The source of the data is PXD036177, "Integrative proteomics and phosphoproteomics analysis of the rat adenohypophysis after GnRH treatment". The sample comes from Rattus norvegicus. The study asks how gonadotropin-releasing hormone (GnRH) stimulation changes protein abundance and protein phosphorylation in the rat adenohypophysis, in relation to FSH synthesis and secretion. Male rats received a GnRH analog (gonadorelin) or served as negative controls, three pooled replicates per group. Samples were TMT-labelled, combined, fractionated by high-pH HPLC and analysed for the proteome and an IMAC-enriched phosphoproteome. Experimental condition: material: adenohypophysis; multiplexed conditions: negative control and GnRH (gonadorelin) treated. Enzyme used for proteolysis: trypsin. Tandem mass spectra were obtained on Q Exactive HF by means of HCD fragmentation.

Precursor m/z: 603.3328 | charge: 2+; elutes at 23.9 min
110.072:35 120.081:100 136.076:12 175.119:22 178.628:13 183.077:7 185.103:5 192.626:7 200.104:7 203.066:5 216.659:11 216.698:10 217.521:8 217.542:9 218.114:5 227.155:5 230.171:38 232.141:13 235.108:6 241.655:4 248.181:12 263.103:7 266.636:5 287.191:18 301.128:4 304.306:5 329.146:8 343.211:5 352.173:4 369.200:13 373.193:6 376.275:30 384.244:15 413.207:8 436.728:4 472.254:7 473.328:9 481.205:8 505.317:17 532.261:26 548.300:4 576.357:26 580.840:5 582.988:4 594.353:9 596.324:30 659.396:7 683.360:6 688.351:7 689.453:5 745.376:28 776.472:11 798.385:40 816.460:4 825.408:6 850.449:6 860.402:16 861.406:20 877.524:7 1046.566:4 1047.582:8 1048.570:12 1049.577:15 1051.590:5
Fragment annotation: 376.28 [y1+], 505.32 [y2+], 576.36 [y3+], 689.45 [y4+], 776.47 [y5+], 877.52 [y6+], 329.15 [b3+], 183.08 [b2-H2O+], 230.17 [cleaved tag]
Proposed sequence: (ac)-SAQTSLAEK(tmt)
Certainty: 90%
Also possible: -
Mods: acetylation on the N-terminus and a TMT 6/10/11-plex tag on K9
Theoretical neutral mass: 1204.6502 Da
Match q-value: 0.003
Protein match: Zinc finger FYVE domain-containing protein 1 (Zfyve1, D4A3T4)
Residues: 2-10
Organism: Rattus norvegicus
Observed mass: 1204.651 Da
Further peaks fit a co-eluting peptide: (tmt)-GPPDSDFDGGVYHGR, charge 3, m/z 602.29; its peaks: 175.12 [y1+], 232.14 [y2+], 369.20 [y3+], 384.24 [b2+], 532.26 [y4+], 596.32 [b4+], 683.36 [b5+], 688.35 [y6+], 745.38 [y7+], 798.39 [b6+], 860.40 [y8+]